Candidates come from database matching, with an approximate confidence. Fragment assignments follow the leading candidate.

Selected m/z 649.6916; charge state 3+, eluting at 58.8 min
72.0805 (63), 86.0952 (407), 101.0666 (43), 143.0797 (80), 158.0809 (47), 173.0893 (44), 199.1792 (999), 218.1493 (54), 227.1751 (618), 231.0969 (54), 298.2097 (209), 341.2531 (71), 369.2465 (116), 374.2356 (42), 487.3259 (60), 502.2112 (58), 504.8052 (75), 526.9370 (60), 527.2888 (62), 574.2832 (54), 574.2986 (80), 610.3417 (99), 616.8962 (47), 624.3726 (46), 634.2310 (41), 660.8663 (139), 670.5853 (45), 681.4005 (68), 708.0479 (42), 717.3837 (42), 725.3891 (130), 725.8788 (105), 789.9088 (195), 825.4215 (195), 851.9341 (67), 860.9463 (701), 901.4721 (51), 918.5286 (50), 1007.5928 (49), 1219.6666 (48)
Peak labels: 72.0805: immonium V; 86.0952: immonium L/I; 143.0797: int. AA; 199.1792: a2; 227.1751: b2; 231.0969: int. ET; 298.2097: b3; 341.2531: a4; 369.2465: b4; 374.2356: y3; 487.3259: y4; 574.2986: y17^3; 610.3417: y12^2; 624.3726: y5; 660.8663: y13^2; 681.4005: y6; 725.3891: y14^2; 789.9088: y15^2; 825.4215: b8; 851.9341: y17-H2O^2; 860.9463: y17^2; 1007.5928: y10; 1219.6666: y12
Proposed sequence: LIAAEETPDGGLVGHLQVK
Confidence: 99%
Formula: C86H143N23O28
Monoisotopic mass: 1946.0473 Da
Error: +2.9 ppm
Share of listed intensity explained: 83%
Cleavages seen: 12 of 18
From protein: alpha-D-xyloside xylohydrolase (L484_014667, W9SB70)

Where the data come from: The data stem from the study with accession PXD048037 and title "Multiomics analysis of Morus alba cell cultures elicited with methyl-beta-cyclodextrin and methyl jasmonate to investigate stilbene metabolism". The sample material stems from Morus alba. Conditions of this sample: material: suspension culture cells; extract: total protein, phenol extraction, tryptic digest. Peptides were generated by digestion with trypsin. Fragmentation was carried out by CID, with 6550 iFunnel Q-TOF LC/MS as the instrument.